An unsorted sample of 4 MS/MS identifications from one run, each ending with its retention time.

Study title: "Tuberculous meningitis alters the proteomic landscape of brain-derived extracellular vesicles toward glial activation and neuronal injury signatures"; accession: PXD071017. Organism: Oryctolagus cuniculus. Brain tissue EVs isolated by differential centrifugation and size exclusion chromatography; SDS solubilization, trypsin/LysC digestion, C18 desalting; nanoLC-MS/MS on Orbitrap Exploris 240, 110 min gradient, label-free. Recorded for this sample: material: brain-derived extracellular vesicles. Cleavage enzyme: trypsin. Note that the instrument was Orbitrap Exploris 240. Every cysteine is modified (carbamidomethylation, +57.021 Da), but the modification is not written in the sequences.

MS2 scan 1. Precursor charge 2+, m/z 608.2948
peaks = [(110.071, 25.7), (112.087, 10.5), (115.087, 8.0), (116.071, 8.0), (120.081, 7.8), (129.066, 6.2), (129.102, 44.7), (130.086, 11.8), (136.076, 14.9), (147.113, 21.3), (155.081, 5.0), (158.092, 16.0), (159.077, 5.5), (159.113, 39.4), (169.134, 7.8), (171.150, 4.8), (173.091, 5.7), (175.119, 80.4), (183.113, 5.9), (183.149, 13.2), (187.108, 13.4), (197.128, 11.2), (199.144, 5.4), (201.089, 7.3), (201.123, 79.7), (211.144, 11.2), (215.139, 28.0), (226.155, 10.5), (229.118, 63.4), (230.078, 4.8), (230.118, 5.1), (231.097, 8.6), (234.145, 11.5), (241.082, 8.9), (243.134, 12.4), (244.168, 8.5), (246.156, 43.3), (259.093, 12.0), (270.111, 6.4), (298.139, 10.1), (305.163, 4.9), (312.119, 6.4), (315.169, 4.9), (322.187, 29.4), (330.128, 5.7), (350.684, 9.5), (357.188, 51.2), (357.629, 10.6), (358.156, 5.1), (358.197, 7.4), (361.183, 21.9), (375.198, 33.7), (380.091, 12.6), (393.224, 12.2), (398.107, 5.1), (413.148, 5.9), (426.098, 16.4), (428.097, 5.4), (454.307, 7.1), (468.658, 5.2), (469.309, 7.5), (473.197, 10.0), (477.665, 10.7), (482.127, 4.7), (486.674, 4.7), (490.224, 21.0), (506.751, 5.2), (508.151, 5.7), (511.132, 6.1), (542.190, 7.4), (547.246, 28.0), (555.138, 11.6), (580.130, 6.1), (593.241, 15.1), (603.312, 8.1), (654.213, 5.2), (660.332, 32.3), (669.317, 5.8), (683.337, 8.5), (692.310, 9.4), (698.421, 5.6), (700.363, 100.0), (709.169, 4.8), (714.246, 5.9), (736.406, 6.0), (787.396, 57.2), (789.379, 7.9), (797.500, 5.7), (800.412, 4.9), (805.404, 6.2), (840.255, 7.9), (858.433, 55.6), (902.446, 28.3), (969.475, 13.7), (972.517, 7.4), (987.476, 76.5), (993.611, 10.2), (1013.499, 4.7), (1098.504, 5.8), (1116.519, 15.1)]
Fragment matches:
112.09  immonium R-NH3
158.09  y1-NH3+
159.08  internal AS
173.09  internal EA-CO
175.12  y1+
183.15  internal PL-CO
201.09  internal EA
201.12  a2+
211.14  internal PL
215.14  internal LE-CO
229.12  b2+
231.10  internal EE-CO
241.08  internal EE-H2O
243.13  internal LE
259.09  internal EE
312.12  internal EEA-H2O
330.13  internal EEA
350.68  y6++
358.16  b3+
361.18  y3+
473.20  y4-NH3+
490.22  y4+
603.31  y5+
683.34  y6-NH3+
700.36  y6+
787.40  y7+
858.43  y8+
969.48  y9-H2O+
987.48  y9+
1098.50  y10-H2O+
1116.52  y10+
Rank 1: VEEASPLEGER, 99%
Probable second peptide in the scan: SVQPLVDEDSK/2 at m/z 608.81, with y1+ 147.11, b2+ 187.11, y2+ 234.15, b3+ 315.17, y5+ 593.24, y6+ 692.31, y8+ 902.45
Eluted at 31.1 min

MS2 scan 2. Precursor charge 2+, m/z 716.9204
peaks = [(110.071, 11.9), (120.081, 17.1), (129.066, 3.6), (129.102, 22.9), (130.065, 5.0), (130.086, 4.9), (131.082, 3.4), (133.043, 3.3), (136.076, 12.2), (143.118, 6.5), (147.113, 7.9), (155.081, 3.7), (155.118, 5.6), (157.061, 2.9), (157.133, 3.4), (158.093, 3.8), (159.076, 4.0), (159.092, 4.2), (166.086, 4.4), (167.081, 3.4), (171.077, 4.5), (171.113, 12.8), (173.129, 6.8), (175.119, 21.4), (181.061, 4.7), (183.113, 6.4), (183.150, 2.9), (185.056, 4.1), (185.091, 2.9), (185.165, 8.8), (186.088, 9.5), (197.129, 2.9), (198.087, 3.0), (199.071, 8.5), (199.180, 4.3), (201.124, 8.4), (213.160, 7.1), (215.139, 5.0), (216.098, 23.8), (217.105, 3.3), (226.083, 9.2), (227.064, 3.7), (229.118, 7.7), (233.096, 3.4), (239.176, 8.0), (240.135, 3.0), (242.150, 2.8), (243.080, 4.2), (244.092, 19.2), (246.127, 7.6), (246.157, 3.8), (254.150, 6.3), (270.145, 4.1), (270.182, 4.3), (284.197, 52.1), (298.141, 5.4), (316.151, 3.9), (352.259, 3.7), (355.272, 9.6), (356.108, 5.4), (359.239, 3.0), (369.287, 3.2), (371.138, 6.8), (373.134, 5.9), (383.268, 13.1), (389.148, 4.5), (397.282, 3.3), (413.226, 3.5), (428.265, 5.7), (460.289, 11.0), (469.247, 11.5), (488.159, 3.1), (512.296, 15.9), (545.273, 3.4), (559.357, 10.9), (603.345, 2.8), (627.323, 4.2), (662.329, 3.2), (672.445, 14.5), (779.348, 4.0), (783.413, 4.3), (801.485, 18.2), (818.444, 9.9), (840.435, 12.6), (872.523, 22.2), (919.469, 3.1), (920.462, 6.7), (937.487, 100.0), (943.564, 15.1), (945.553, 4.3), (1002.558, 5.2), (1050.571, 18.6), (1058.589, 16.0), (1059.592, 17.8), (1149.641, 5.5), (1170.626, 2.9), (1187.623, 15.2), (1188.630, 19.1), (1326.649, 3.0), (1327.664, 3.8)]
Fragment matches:
110.07  immonium H
143.12  a2+
158.09  y1-NH3+
171.11  b2+
175.12  y1+
284.20  b3+
355.27  a4+
383.27  b4+
413.23  y3+
469.25  y9++
512.30  y4+
627.32  y5+
783.41  y7+
840.44  y8+
919.47  y9-H2O+
920.46  y9-NH3+
937.49  y9+
1050.57  y10+
1149.64  y11+
Rank 1: GLLVLPGGVDVHTR, 99%
Probable second peptide in the scan: NEEDAAELVTLAR/2 at m/z 715.86, with b2+ 244.09, y2+ 246.16, y3+ 359.24, b3+ 373.13, y4+ 460.29, y5+ 559.36, y6+ 672.45, y7+ 801.49, y8+ 872.52, y9+ 943.56, y10+ 1058.59, y11+ 1187.62
Eluted at 51.9 min

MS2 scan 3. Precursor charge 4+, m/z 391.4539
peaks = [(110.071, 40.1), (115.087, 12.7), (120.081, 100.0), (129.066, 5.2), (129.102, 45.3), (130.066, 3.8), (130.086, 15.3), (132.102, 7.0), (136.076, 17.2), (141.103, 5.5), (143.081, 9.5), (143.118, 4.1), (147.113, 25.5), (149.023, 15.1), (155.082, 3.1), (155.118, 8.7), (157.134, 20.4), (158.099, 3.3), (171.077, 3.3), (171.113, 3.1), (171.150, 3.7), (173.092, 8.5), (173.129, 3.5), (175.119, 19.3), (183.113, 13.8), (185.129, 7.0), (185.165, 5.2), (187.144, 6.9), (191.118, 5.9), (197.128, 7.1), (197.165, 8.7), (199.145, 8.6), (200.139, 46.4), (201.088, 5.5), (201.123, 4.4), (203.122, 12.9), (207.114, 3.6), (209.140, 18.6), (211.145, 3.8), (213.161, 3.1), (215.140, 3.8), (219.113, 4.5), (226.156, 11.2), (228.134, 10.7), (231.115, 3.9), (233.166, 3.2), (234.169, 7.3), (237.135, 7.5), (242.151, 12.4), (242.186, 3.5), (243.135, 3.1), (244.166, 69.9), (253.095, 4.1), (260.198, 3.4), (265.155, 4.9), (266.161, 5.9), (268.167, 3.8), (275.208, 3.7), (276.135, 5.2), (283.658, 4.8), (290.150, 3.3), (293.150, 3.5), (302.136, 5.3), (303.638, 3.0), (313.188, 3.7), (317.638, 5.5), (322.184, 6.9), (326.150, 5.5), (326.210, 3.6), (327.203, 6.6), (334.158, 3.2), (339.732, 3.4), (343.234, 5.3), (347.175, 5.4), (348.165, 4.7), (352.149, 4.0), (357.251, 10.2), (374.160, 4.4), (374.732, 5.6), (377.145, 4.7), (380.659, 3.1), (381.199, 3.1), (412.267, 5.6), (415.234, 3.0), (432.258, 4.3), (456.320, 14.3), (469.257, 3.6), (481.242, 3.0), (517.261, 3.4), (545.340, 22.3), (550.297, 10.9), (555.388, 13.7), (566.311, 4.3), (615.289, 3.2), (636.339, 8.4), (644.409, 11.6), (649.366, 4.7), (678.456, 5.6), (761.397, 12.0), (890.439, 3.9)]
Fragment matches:
110.07  immonium H
120.08  immonium F
129.10  y1-H2O+
130.09  y1-NH3+
147.11  y1+
157.13  a2+
185.13  b2+
242.15  b3+
275.21  y2+
276.14  internal GAF
290.15  internal AFA
313.19  b4+
347.18  internal GAFA
381.20  y6++
412.27  y3+
481.24  y8++
761.40  y6+
890.44  y7+
Rank 1: AIGAFAAAESFDHKK, 99%
Eluted at 39.4 min

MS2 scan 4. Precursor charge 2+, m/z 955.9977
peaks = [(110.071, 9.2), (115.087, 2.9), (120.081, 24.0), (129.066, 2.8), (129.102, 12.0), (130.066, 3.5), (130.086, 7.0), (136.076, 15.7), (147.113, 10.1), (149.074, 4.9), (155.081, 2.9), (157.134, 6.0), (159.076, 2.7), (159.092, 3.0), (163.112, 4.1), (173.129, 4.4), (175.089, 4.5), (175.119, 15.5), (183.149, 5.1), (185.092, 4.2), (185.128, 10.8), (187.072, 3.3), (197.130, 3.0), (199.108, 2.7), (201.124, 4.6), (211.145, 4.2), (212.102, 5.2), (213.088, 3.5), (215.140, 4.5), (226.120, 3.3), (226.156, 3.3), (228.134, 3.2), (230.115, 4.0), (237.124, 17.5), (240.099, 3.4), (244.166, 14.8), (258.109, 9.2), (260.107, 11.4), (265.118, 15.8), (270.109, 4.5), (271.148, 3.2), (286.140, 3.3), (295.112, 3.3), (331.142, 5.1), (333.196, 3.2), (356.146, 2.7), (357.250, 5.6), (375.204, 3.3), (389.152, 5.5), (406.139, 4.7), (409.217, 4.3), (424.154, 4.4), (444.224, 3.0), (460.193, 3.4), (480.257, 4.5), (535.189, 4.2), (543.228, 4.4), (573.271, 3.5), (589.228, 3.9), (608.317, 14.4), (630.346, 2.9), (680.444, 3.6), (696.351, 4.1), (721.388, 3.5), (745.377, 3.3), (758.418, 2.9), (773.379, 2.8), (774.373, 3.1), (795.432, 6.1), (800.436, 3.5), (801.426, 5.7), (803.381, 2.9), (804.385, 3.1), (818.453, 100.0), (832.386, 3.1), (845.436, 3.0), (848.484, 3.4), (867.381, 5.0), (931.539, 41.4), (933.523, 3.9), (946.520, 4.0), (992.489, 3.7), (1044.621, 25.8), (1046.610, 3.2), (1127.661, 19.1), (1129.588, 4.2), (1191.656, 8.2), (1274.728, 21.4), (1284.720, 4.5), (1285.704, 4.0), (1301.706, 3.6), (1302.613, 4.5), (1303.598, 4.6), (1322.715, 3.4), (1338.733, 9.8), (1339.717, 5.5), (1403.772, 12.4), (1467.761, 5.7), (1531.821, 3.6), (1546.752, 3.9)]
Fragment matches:
120.08  immonium F
129.07  internal GA
157.13  a2+
159.08  internal AS
175.12  y1+
183.15  internal LP-CO
185.13  b2+
211.15  internal LP
212.10  internal AAS-H2O
230.12  internal AAS
240.10  internal QE-H2O
258.11  internal QE
260.11  internal MQ
295.11  internal FM[Oxidation]
331.14  internal AMQ
389.15  internal MQE
409.22  y3+
424.15  internal EFM[Oxidation]
444.22  b4+
480.26  y4+
573.27  b5+
608.32  y6+
800.44  y8-H2O+
801.43  y8-NH3+
803.38  b7-CH4SO+
818.45  y8+
867.38  b7+
931.54  y9+
1044.62  y10+
1127.66  y11-CH4SO+
1191.66  y11+
1274.73  y12-CH4SO+
1338.73  y12+
1403.77  y13-CH4SO+
1467.76  y13+
1531.82  y14-CH4SO+
Rank 1: LAMQEFM[Oxidation]ILPIGAASFR, 99%
Probable second peptide in the scan: ISNLMHVPPSLFTEPNEISQYLPIK/3 at m/z 956.51, with y1+ 147.11, b2+ 201.12, y3+ 357.25, b6+ 696.35, y7+ 848.48, y11+ 1301.71
Eluted at 70.2 min